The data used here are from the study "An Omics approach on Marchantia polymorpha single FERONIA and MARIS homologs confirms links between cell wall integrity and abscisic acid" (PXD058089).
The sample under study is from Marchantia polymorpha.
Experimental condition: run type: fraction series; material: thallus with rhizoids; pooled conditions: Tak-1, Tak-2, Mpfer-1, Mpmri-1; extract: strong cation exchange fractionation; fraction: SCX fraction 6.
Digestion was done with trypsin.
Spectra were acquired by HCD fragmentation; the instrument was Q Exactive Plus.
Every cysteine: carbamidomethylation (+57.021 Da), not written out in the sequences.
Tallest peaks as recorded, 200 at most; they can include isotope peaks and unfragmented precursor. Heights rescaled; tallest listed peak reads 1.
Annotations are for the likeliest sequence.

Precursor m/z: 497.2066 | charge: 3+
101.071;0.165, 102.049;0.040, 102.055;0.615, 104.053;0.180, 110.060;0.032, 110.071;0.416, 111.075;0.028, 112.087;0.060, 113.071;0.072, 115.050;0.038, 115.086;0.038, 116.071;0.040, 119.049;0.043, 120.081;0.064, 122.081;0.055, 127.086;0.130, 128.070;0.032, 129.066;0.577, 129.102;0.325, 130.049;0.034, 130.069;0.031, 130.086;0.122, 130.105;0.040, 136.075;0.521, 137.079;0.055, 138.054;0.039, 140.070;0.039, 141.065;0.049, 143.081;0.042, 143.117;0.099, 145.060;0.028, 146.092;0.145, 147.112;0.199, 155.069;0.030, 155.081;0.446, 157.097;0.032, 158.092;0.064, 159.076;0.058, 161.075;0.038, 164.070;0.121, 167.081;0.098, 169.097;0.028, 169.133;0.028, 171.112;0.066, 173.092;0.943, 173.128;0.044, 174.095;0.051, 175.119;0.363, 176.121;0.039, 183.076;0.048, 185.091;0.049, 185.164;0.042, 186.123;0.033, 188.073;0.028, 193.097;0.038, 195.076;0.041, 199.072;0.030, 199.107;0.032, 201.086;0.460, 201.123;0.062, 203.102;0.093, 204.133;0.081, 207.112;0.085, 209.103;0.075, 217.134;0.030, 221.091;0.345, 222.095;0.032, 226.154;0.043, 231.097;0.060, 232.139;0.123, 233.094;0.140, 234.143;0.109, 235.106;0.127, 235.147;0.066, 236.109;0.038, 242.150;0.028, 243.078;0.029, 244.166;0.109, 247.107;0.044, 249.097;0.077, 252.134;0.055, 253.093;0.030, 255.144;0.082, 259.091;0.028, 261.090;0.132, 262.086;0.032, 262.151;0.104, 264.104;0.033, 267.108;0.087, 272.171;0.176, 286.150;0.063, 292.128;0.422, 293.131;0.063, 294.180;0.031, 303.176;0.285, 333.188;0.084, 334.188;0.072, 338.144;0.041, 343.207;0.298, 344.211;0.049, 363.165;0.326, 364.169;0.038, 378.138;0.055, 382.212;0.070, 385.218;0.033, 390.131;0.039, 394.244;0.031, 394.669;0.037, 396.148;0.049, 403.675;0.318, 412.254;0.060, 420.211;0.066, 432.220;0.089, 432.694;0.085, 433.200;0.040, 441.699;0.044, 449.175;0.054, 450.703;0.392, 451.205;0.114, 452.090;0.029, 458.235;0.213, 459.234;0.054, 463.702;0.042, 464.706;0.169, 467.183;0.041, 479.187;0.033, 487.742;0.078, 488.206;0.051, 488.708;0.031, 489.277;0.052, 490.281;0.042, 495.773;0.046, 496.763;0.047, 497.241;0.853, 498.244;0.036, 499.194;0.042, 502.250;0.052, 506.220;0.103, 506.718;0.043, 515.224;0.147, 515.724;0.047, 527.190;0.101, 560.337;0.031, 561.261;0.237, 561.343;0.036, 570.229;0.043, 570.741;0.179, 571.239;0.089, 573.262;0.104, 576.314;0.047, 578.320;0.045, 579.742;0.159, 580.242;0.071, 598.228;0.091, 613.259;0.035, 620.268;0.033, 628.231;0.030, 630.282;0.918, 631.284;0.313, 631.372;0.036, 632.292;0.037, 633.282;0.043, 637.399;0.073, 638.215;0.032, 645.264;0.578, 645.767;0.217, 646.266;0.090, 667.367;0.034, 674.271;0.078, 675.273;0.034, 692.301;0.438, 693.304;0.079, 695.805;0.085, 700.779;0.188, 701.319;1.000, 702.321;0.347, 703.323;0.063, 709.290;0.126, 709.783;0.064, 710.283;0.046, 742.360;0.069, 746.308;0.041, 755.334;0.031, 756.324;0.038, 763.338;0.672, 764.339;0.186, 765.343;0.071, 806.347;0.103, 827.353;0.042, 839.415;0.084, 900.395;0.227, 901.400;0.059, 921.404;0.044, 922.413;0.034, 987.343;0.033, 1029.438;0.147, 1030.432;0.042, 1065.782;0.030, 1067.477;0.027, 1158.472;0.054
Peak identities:
y1+ +R: 175.12
y2+ +Q: 303.18
y3+ +E: 432.22
y4+ +E: 561.26
y5+ +M: 692.30
y6+ +A: 763.34
y7+ +H: 900.40
y7++: 450.70
y8+ +E: 1029.44
y8++: 515.22
y9+ +E: 1158.47
y9++: 579.74
y10++ +M: 645.26
b2+ +AE: 201.09
y1-NH3+: 158.09
y2-NH3+: 286.15
y5-NH3++: 338.14
y6-NH3+: 746.31
y7-H2O++: 441.70
y8-H2O++: 506.22
y9-H2O++: 570.74
y11-H2O++: 700.78
b2-H2O+: 183.08
a2+: 173.09
int(EEH-H2O): 378.14
int(EME): 390.13
int(EEH): 396.15
int(MEEH): 527.19
Q immonium: 101.07
E immonium: 102.06
M immonium: 104.05
H immonium: 110.07
R-NH3 immonium: 112.09
H immonium iso1: 111.08
a2+ iso1: 174.10
y1+ iso1: 176.12
y7++ iso1: 451.21
y8-H2O++ iso1: 506.72
y8++ iso1: 515.72
y9-H2O++ iso1: 571.24
y9++ iso1: 580.24
y10++ iso1: 645.77
y10++ iso2: 646.27
y5+ iso1: 693.30
y6+ iso1: 764.34
y6+ iso2: 765.34
y7+ iso1: 901.40
y8+ iso1: 1030.43
Top candidate: AEMEEHAMEEQR
Chance of being right: 99%
PTMs: none; Chemical formula: C58H92N18O24S2; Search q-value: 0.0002; Protein: ABC-type xenobiotic transporter (AXG93_2550s1470, A0A176VLG8); Organism: Marchantia polymorpha; Observed mass: 1488.598 Da; Residues whose order the peaks leave open: A1-E2